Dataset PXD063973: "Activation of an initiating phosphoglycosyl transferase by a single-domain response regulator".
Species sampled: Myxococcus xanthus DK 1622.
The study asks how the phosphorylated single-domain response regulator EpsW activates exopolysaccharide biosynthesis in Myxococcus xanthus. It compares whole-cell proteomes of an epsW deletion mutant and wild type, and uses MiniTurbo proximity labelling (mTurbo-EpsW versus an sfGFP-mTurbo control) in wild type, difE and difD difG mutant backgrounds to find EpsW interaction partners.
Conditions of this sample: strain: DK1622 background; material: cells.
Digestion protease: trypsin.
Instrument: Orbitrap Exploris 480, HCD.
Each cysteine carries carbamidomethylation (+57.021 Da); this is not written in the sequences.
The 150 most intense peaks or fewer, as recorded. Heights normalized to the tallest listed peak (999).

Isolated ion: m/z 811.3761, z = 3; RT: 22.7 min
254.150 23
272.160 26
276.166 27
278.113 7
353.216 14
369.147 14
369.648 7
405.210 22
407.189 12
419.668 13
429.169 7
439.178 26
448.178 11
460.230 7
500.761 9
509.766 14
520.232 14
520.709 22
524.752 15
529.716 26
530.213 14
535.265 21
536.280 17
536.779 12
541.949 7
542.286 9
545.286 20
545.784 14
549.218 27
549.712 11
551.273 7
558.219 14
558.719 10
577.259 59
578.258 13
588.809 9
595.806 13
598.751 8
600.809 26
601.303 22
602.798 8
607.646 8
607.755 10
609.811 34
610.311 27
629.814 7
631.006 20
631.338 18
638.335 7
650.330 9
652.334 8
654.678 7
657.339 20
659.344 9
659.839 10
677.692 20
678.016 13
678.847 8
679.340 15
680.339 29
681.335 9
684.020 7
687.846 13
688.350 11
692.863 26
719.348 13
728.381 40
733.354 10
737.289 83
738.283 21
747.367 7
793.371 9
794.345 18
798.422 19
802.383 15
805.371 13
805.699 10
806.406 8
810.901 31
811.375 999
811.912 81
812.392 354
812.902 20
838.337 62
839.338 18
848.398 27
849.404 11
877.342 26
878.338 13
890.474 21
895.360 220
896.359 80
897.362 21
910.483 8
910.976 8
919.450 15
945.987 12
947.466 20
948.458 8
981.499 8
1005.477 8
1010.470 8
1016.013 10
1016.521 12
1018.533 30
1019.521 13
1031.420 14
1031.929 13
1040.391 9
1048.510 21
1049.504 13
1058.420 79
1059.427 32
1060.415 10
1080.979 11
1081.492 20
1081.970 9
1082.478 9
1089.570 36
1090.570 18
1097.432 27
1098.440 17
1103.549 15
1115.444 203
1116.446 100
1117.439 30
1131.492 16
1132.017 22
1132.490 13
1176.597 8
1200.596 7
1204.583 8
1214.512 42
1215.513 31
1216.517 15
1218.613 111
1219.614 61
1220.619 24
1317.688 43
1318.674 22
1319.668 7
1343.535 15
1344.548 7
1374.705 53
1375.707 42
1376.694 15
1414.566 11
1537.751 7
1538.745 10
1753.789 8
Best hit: GLTVDGHPLQAEVGYGTCGDETR (confident)
Modified residues: only the fixed ones
Theoretical neutral mass: 2431.1074 Da
Matched intensity: 71%
Protein match: Lipoprotein (MXAN_1561, Q1DC10)
Precursor neutral mass: 2431.106 Da
Fragment assignments: 811.375 = precursor+++, 895.360 = y8+, 1115.444 = y10+, 1218.613 = b12+, 1116.446 = y10+ isotope, 737.289 = y6+, 896.359 = y8+ isotope, 1058.420 = y9+, 838.337 = y7+, 1219.614 = b12+ isotope, 577.259 = y5+, 1374.705 = b14+, 1317.688 = b13+, 1214.512 = y11+, 1375.707 = b14+ isotope, 1089.570 = b11+, 609.811 = b12++, 1059.427 = y9+ isotope, 1215.513 = y11+ isotope, 1018.533 = b10+, 680.339 = b7+, 610.311 = b12++ isotope, 1097.432 = y10-H2O+, 549.218 = y10-H2O++, 276.166 = y2+, 600.809 = b12-H2O++, 272.160 = b3+, 877.342 = y8-H2O+, 529.716 = y9++, 439.178 = y8-H2O++, 1220.619 = b12+ 2nd isotope, 254.150 = b3-H2O+, 601.303 = b12-NH3++, 520.709 = y9-H2O++, 405.210 = y3+, 890.474 = b9+, 897.362 = y8+ 2nd isotope, 545.286 = b11++, 1090.570 = b11+ isotope, 839.338 = y7+ isotope, 1098.440 = y10-H2O+ isotope, 536.280 = b11-H2O++, 1131.492 = y21++, 1216.517 = y11+ 2nd isotope, 679.340 = b14-NH3++, 1343.535 = y12+, 520.232 = y4+, 369.147 = y6++, 545.784 = b11++ isotope, 558.219 = y10++, 509.766 = b10++, 353.216 = b4-H2O+, 530.213 = y9++ isotope, 687.846 = b14++, 805.371 = precursor-H2O+++, 578.258 = y5+ isotope, 419.668 = y7++, 878.338 = y8-H2O+ isotope, 536.779 = b11-H2O++ isotope, 688.350 = b14++ isotope, 1080.979 = y20++, 448.178 = y8++, 549.712 = y10-NH3++, 1414.566 = y13+, 607.755 = y11++, 558.719 = y10++ isotope, 805.699 = precursor-H2O+++ isotope, 659.839 = b13++ isotope, 1538.745 = b15+ isotope, 650.330 = b13-H2O++, 500.761 = b10-H2O++, 659.344 = b13++, 598.751 = y11-H2O++, 678.847 = b14-H2O++, 1344.548 = y12+ isotope, 1200.596 = b12-H2O+, 1537.751 = b15+, 278.113 = int GYG, 369.648 = y6++ isotope